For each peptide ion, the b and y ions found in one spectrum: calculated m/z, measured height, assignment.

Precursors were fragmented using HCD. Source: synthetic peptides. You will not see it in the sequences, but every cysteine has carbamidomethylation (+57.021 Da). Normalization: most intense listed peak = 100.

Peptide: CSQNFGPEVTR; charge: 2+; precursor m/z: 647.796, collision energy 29
175.119 / 16 y1; 248.070 / 11 b2; 276.167 / 14 y2; 301.169 / 3 y5^2; 375.235 / 12 y3; 376.129 / 10 b3;
490.171 / 13 b4; 567.781 / 4 y10^2; 601.330 / 28 y5; 637.240 / 15 b5; 658.352 / 100 y6; 805.420 / 47 y7;
919.463 / 50 y8; 1047.522 / 28 y9; 1134.554 / 4 y10

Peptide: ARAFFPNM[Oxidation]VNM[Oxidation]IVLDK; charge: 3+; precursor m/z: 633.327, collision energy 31
147.113 / 16 y1; 262.140 / 24 y2; 297.163 / 1 b5^2; 345.690 / 13 b6^2; 375.224 / 27 y3; 402.711 / 12 b7^2;
446.251 / 15 b4; 474.292 / 19 y4; 476.229 / 34 b8^2; 582.785 / 4 b10^2; 587.376 / 9 y5; 593.319 / 100 b5;
653.331 / 6 y11^2; 656.302 / 9 b11^2; 734.412 / 12 y6; 804.415 / 52 b7; 848.455 / 42 y7; 947.523 / 19 y8;
951.451 / 15 b8; 1050.519 / 5 b9; 1094.558 / 5 y9

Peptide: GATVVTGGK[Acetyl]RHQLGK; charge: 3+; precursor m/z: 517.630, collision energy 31
129.066 / 5 b2; 147.113 / 1 y1; 204.134 / 4 y2; 230.114 / 10 b3; 317.218 / 3 y3; 329.182 / 2 b4;
428.250 / 1 b5; 445.277 / 1 y4; 483.286 / 2 y8^2; 511.796 / 13 y9^2; 553.807 / 4 b11^2; 562.320 / 45 y10^2;
582.336 / 1 y5; 611.854 / 100 y11^2; 661.389 / 31 y12^2; 711.912 / 22 y13^2; 1022.585 / 2 y9; 1123.633 / 2 y10

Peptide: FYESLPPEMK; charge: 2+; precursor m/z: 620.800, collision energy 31
147.113 / 18 y1; 278.153 / 4 y2; 311.139 / 22 b2; 504.249 / 10 y4; 527.214 / 3 b4; 547.265 / 3 y9^2;
601.301 / 100 y5; 714.385 / 8 y6; 801.417 / 23 y7; 930.460 / 38 y8; 1093.523 / 3 y9

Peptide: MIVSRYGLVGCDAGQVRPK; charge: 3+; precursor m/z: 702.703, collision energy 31
147.113 / 17 y1; 244.166 / 14 y2; 245.132 / 26 b2; 378.230 / 10 y7^2; 400.267 / 6 y3; 499.335 / 9 y4;
515.759 / 9 y9^2; 544.269 / 20 y10^2; 587.333 / 7 b5; 593.803 / 7 y11^2; 627.394 / 5 y5; 650.346 / 8 y12^2;
684.415 / 31 y6; 755.452 / 26 y7; 807.418 / 12 b7; 870.479 / 22 y8; 881.954 / 30 y16^2; 920.502 / 35 b8;
931.489 / 100 y17^2; 931.972 / 98 b17^2; 988.031 / 24 y18^2; 1019.571 / 16 b9; 1030.510 / 10 y9; 1076.592 / 6 b10;
1087.531 / 26 y10; 1186.600 / 6 y11; 1351.650 / 5 b12

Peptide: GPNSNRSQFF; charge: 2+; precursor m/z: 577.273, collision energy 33
155.081 / 31 b2; 166.086 / 60 y1; 269.124 / 7 b3; 313.155 / 52 y2; 356.156 / 5 b4; 357.170 / 11 b7^2;
421.199 / 15 b8^2; 494.733 / 8 b9^2; 548.762 / 15 y9^2; 626.300 / 17 b6; 684.346 / 11 y5; 713.333 / 16 b7;
798.389 / 29 y6; 841.391 / 100 b8; 885.421 / 81 y7; 988.460 / 17 b9; 999.464 / 85 y8

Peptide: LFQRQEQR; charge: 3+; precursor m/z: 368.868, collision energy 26
175.119 / 4 y1; 261.160 / 2 b2; 303.178 / 4 y2; 358.694 / 4 y5^2; 422.723 / 50 y6^2; 432.220 / 2 y3;
496.257 / 100 y7^2; 560.279 / 3 y4

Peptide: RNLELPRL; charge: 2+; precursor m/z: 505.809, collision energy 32
132.102 / 12 y1; 271.151 / 5 b2; 384.235 / 6 b3; 385.256 / 28 y3; 440.262 / 49 b7^2; 498.340 / 42 y4;
513.278 / 94 b4; 626.362 / 100 b5; 627.382 / 40 y5; 723.415 / 9 b6; 740.466 / 25 y6; 854.509 / 39 y7

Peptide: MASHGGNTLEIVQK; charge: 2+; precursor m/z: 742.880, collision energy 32
147.113 / 30 y1; 203.085 / 9 b2; 275.171 / 48 y2; 290.117 / 3 b3; 374.240 / 47 y3; 378.658 / 3 b8^2;
427.176 / 20 b4; 435.200 / 7 b9^2; 484.197 / 13 b5; 487.324 / 25 y4; 499.722 / 34 b10^2; 541.219 / 7 b6;
556.264 / 7 b11^2; 598.325 / 56 y11^2; 605.798 / 1 b12^2; 616.366 / 12 y5; 641.841 / 34 y12^2; 655.262 / 13 b7;
677.360 / 13 y13^2; 729.451 / 6 y6; 756.309 / 20 b8; 830.498 / 5 y7; 869.393 / 19 b9; 944.541 / 3 y8;
998.436 / 100 b10; 1001.563 / 14 y9; 1058.584 / 55 y10; 1111.520 / 58 b11; 1195.643 / 5 y11; 1210.589 / 30 b12;
1282.675 / 4 y12; 1338.647 / 6 b13; 1353.712 / 1 y13

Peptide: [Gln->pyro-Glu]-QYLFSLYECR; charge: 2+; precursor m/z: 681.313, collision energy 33
175.119 / 9 y1; 275.103 / 3 b2; 335.150 / 27 y2; 388.187 / 40 b3; 464.192 / 24 y3; 535.255 / 7 b4;
622.287 / 5 b5; 627.255 / 71 y4; 740.340 / 40 y5; 827.372 / 100 y6; 974.440 / 31 y7; 1087.524 / 2 y8

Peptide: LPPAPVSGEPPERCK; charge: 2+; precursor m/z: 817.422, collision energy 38
211.144 / 30 b2; 308.197 / 13 b3; 379.234 / 13 b4; 463.245 / 9 y3; 628.309 / 16 y11^2; 663.827 / 5 y12^2;
712.354 / 12 y13^2; 760.880 / 65 y14^2; 786.393 / 100 y6; 972.457 / 14 y8; 1059.489 / 27 y9; 1158.557 / 11 y10;
1255.610 / 70 y11; 1326.647 / 14 y12; 1423.700 / 71 y13

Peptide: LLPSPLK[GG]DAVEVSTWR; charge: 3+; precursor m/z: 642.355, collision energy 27
175.119 / 3 y1; 227.175 / 19 b2; 361.198 / 3 y2; 411.260 / 1 b4; 438.732 / 3 y7^2; 462.246 / 9 y3;
549.278 / 27 y4; 639.359 / 1 b11^2; 648.346 / 23 y5; 652.833 / 2 y10^2; 709.375 / 1 y11^2; 757.902 / 35 y12^2;
777.389 / 32 y6; 801.418 / 6 y13^2; 849.944 / 100 y14^2; 876.457 / 10 y7; 906.486 / 2 y15^2; 947.495 / 4 y8;
1062.521 / 6 y9; 1304.659 / 2 y10; 1514.796 / 1 y12

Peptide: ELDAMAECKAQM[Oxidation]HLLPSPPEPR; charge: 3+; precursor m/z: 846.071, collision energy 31
175.119 / 3 y1; 243.134 / 4 b2; 272.172 / 32 y2; 298.164 / 3 y5^2; 358.161 / 11 b3; 390.206 / 2 y7^2;
401.214 / 1 y3; 429.198 / 9 b4; 498.267 / 2 y4; 560.238 / 4 b5; 595.320 / 15 y5; 631.276 / 3 b6;
682.352 / 7 y6; 766.321 / 7 b13^2; 779.405 / 100 y7; 822.863 / 3 b14^2; 879.405 / 3 b15^2; 888.948 / 5 y15^2;
892.489 / 34 y8; 953.469 / 5 y16^2; 988.988 / 10 y17^2; 1005.573 / 10 y9; 1054.508 / 5 y18^2; 1090.026 / 3 y19^2;
1119.481 / 1 b10; 1142.632 / 6 y10; 1147.540 / 4 y20^2; 1247.539 / 2 b11; 1394.575 / 2 b12; 1417.726 / 1 y12;
1488.763 / 2 y13